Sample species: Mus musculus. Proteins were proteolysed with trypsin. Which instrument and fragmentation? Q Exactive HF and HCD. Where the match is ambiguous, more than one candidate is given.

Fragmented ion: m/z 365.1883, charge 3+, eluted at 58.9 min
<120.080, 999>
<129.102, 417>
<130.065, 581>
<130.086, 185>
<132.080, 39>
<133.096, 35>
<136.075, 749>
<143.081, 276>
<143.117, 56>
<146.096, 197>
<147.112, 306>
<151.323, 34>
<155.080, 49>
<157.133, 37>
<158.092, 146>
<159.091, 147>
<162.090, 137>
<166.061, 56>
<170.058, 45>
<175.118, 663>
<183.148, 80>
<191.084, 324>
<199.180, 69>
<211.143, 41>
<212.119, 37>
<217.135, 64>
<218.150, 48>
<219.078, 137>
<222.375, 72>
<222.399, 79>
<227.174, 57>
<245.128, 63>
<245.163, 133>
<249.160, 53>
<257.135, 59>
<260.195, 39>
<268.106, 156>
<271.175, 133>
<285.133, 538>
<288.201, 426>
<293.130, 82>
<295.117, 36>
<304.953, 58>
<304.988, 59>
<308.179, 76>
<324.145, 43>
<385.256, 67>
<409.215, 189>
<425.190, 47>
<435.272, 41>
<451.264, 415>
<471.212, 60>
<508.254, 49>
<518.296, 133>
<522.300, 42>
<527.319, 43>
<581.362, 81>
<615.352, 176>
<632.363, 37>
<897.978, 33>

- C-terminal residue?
  Arginine (R)

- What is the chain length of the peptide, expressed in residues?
  8 residues in total.

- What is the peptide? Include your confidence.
  FHWTAYLR 99%

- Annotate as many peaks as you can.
  120.080 [imm F], 136.075 [imm Y], 175.118 [y1], 285.133 [b2], 288.201 [y2], 451.264 [y3], 159.091 [imm W], 158.092 [y1-NH3], 271.175 [y2-NH3], 471.212 [b3], 257.135 [a2], 425.190 [int. HWT], 324.145 [int. HW], 522.300 [y4]

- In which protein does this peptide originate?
  Ubiquitin carboxyl-terminal hydrolase 3 (Usp3, Q91W36), residues 414 to 421.